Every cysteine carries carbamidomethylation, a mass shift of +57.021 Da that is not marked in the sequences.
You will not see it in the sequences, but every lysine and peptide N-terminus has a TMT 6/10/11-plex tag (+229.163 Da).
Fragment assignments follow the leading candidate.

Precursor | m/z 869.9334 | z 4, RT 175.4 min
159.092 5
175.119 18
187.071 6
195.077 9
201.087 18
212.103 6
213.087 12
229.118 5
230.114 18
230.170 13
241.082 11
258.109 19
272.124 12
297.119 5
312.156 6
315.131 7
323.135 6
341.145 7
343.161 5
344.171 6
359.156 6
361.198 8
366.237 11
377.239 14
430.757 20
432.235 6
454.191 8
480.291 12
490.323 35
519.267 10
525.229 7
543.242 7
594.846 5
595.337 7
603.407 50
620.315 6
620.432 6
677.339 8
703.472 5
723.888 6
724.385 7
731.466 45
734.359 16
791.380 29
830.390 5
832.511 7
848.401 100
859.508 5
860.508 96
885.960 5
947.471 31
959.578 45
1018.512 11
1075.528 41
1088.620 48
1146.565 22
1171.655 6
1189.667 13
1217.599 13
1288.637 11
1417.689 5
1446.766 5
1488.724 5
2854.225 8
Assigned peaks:
| m/z | ion |
|---|---|
| 159.09 | immonium W |
| 175.12 | y1 |
| 187.07 | int EG |
| 201.09 | int AE |
| 212.10 | int TQ-H2O |
| 229.12 | int EV |
| 230.11 | int TQ |
| 230.17 | tag ion |
| 258.11 | int QE |
| 272.12 | int AEA |
| 297.12 | int QEG-H2O |
| 315.13 | int QEG |
| 341.15 | int ETQ-H2O |
| 343.16 | int GLGD |
| 344.17 | y2-NH3 |
| 359.16 | int ETQ |
| 361.20 | y2 |
| 377.24 | b1 |
| 432.24 | y3 |
| 490.32 | b2 |
| 519.27 | y4 |
| 603.41 | b3 |
| 620.32 | y5 |
| 677.34 | y6 |
| 703.47 | a4 |
| 731.47 | b4 |
| 734.36 | y7 |
| 791.38 | y8 |
| 830.39 | y9-H2O |
| 832.51 | a5 |
| 848.40 | y9 |
| 860.51 | b5 |
| 947.47 | y10 |
| 959.58 | b6 |
| 1018.51 | y11 |
| 1075.53 | y12 |
| 1088.62 | b7 |
| 1146.57 | y13 |
| 1171.66 | b8-H2O |
| 1189.67 | b8 |
| 1217.60 | y14 |
| 1288.64 | y15 |
| 1417.69 | y16 |
| 1446.77 | b10 |
| 1488.72 | y17 |
Best hit: FLLQEVETQEGLGDAEAEAAAGAVGGGGTSAWR [0.99]
Modifications: only the fixed ones
Chemical formula: C147[13C]4H235N40[15N]O53
Mass error: -0.4 ppm
Matched intensity: 84%
Bond coverage: 26 of 32
Observed mass: 3475.704 Da
Residues the ladder does not order: Q9-E10, G11-E16

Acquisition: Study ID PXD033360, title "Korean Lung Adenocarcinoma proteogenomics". Taxon: Homo sapiens. Sample details: material: lung tissue; clinical group: never-smoker lung adenocarcinoma without EGFR or ALK alteration; extract: tryptic peptides, high-pH reversed-phase fraction, global proteome; fraction: 10. Proteolysis: trypsin. Run on Q Exactive, fragmented with HCD.